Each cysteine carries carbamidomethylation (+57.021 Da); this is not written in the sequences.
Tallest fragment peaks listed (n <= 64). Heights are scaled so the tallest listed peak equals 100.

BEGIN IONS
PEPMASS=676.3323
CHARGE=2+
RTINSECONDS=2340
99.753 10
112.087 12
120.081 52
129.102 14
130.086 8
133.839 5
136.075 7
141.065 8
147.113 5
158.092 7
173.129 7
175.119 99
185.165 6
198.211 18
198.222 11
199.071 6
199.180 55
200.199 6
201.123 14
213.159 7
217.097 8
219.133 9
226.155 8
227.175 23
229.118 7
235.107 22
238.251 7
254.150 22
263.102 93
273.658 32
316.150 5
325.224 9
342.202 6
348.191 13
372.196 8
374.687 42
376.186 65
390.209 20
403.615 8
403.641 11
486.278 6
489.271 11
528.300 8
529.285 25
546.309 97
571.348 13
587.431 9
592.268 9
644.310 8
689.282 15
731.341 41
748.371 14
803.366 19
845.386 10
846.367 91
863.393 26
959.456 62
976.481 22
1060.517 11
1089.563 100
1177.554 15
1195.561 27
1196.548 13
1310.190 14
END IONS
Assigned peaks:
mz,ion
1089.563,y10+
175.119,y1+
546.309,y5+
263.102,b2+
846.367,y8-NH3+
376.186,b3+
959.456,y9-NH3+
199.180,II-CO internal
120.081,immonium F
374.687,y7++
731.341,y7-NH3+
529.285,y5-NH3+
227.175,II internal
235.107,a2+
976.481,y9+
1177.554,b11+
748.371,y7+
201.123,DI-CO internal
348.191,a3+
112.087,immonium R-NH3
489.271,b4+
845.386,y8-H2O+
644.310,y6-NH3+
528.300,y5-H2O+
372.196,GTGR internal
229.118,DI internal
158.092,y1-NH3+
342.202,DII internal
316.150,IDS internal
Proposed peptide: FDIIDSDGTGRR (prob. 0.99)
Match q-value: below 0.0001

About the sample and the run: Sample: Schistosoma mansoni. Dissected worm fragments were sonicated, denatured with RapiGest, reduced, alkylated and trypsin-digested; 700 ng of peptides per run were separated over a 90 min gradient on a Q Exactive HF in positive mode with Top16 DDA. The sample: material: esophageal fragment of adult worm; time: adult, 45 days after mouse infection. The peptides result from digestion with trypsin. Mass spectrometer: Q Exactive HF.